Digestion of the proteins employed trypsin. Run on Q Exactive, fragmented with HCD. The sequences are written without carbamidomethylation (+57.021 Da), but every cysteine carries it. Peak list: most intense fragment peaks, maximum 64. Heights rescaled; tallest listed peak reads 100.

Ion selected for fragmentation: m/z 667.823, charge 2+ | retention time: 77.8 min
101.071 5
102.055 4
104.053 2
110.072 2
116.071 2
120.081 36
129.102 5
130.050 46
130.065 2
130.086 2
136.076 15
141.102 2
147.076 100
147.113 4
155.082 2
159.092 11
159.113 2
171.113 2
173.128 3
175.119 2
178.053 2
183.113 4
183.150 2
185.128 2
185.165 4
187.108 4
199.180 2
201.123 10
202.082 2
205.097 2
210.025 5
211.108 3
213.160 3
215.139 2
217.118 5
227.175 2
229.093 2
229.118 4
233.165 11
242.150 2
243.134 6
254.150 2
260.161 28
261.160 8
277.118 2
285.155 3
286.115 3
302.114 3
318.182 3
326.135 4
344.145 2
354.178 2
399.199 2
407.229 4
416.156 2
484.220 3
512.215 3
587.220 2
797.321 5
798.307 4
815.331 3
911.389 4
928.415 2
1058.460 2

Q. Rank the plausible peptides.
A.
  EVDWNNGIFLQ (99%)

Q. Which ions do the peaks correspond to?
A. 101.071 -> immonium Q | 102.055 -> a_1 | 120.081 -> immonium F | 130.050 -> y_1-NH3 | 147.076 -> y_1 | 159.092 -> immonium W | 171.113 -> internal-GI | 201.123 -> a_2 | 211.108 -> b_2-H2O | 229.093 -> internal-NN | 229.118 -> b_2 | 233.165 -> internal-IF-CO | 242.150 -> y_2-H2O | 243.134 -> y_2-NH3 | 260.161 -> y_2 | 261.160 -> internal-IF | 285.155 -> internal-NGI | 286.115 -> internal-NNG | 302.114 -> internal-DW | 318.182 -> internal-GIF | 326.135 -> b_3-H2O | 344.145 -> b_3 | 399.199 -> internal-NNGI | 407.229 -> y_3 | 416.156 -> internal-DWN | 512.215 -> b_4-H2O | 797.321 -> b_7-H2O | 798.307 -> b_7-NH3 | 815.331 -> b_7 | 911.389 -> b_8-NH3 | 928.415 -> b_8 | 1058.460 -> b_9-NH3

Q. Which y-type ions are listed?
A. y1, y2 and y3.

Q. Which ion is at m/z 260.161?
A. That peak, m/z 260.161, is y_2: the last 2 residues (LQ), charge 1+.